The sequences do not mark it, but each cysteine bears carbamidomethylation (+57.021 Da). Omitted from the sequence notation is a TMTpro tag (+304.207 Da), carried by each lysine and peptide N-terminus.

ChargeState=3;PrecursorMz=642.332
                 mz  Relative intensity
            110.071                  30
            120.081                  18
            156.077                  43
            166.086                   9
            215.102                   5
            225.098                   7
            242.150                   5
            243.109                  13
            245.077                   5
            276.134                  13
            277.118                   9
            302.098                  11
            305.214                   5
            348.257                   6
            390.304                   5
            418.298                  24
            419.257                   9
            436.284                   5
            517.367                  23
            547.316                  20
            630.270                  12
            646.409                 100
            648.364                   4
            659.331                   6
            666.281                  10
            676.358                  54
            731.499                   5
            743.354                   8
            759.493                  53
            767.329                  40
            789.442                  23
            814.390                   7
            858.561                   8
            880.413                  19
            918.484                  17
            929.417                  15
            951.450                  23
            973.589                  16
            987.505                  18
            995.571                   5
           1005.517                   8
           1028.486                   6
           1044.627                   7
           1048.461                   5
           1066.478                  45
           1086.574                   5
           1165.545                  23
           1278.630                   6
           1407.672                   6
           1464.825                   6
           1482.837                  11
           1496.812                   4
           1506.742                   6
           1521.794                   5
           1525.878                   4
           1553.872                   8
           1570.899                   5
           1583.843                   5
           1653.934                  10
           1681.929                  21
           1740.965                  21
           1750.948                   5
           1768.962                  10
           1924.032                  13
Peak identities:
| m/z | ion |
|---|---|
| 166.086 | y1+ |
| 1506.742 | y13+ |
| 419.257 | b1+ |
| 547.316 | b2+ |
| 676.358 | b3+ |
| 789.442 | b4+ |
| 918.484 | b5+ |
| 1005.517 | b6+ |
| 276.134 | y2-H2O+ |
| 277.118 | y2-NH3+ |
| 659.331 | b3-NH3+ |
| 987.505 | b6-H2O+ |
| 1086.574 | b7-H2O+ |
| 648.364 | a3+ |
| 302.098 | int DEG |
| 120.081 | F immonium |
| 305.214 | cleaved tag |
ID: NQELESVDEGLLQF
Chance of being right: 0.99
PTMs: only the fixed ones
Backbone bonds with an ion: 7 of 13
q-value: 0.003
Observed mass: 1923.974 Da
Termini: one end was not made by the enzyme

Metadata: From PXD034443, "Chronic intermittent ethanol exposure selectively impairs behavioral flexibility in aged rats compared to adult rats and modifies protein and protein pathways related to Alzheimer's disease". Sample: Rattus norvegicus. Sample conditions: material: hippocampus; time: aged (70 weeks old at start); tmt mix: ethanol gavage and water gavage rats; fraction: 11. Peptides were produced with trypsin as the protease. Instrument of acquisition: Q Exactive HF.